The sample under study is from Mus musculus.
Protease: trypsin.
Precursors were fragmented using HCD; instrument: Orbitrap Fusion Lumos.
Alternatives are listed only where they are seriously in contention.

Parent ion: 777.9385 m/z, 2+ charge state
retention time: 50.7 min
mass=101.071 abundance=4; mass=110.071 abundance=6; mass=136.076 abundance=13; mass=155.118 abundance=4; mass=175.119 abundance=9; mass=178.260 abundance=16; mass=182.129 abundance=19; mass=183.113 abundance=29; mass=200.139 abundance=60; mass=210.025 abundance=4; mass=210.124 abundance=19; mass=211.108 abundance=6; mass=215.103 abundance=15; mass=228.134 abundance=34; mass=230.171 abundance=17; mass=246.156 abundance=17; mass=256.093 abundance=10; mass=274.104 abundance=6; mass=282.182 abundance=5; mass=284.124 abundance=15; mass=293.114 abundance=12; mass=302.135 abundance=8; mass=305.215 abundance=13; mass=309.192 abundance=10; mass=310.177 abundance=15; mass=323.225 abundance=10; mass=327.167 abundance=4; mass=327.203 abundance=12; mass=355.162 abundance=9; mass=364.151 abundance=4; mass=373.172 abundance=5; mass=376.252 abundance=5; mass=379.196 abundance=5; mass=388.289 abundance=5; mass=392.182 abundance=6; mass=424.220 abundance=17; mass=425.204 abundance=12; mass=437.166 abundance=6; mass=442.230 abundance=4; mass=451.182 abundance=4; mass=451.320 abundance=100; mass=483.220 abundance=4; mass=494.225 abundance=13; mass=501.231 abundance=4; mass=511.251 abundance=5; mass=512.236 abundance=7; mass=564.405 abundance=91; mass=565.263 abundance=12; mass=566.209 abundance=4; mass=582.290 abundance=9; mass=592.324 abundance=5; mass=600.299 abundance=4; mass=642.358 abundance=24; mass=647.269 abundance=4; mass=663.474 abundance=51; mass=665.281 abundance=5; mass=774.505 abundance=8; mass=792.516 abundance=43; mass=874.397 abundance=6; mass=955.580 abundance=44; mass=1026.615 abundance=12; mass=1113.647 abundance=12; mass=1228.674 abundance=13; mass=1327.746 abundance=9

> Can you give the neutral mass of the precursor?
A neutral mass of 1553.862 Da follows from (m/z − 1.00728) × 2.

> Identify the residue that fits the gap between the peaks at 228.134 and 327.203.
Gap: 99.069 | Match: valine (V) | Residue mass: 99.068

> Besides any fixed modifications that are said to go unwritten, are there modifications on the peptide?
Yes, the peptide bears a TMTpro tag on K11.

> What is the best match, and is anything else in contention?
{"QVVDSAYEVIK(tmtpro)": 0.99}

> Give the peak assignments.
a1 at 101.071; Y immonium at 136.076; a2 at 200.139; b2-H2O at 210.124; b2-NH3 at 211.108; int(VD) at 215.103; b2 at 228.134; int(DSA-H2O) at 256.093; int(DSA) at 274.104; int(VDS-H2O) at 284.124; int(YE) at 293.114; int(VDS) at 302.135; intact tag at 305.215; b3-H2O at 309.192; b3-NH3 at 310.177; b3 at 327.203; int(AYE) at 364.151; int(VDSA) at 373.172; int(YEV) at 392.182; b4-H2O at 424.220; b4-NH3 at 425.204; int(DSAY) at 437.166; b4 at 442.230; int(SAYE) at 451.182; y1 at 451.320; b5-H2O at 511.251; b5-NH3 at 512.236; y2 at 564.405; b6-H2O at 582.290; b6 at 600.299; y3 at 663.474; y4-H2O at 774.505; y4 at 792.516; b8-H2O at 874.397; y5 at 955.580; y6 at 1026.615; y7 at 1113.647; y8 at 1228.674; y9 at 1327.746

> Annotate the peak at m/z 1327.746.
Ion: y9. m/z: 1327.746. Corresponds to the last 9 residues (VDSAYEVIK), charge 1+.

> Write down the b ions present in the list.
b2, b3, b4 and b6.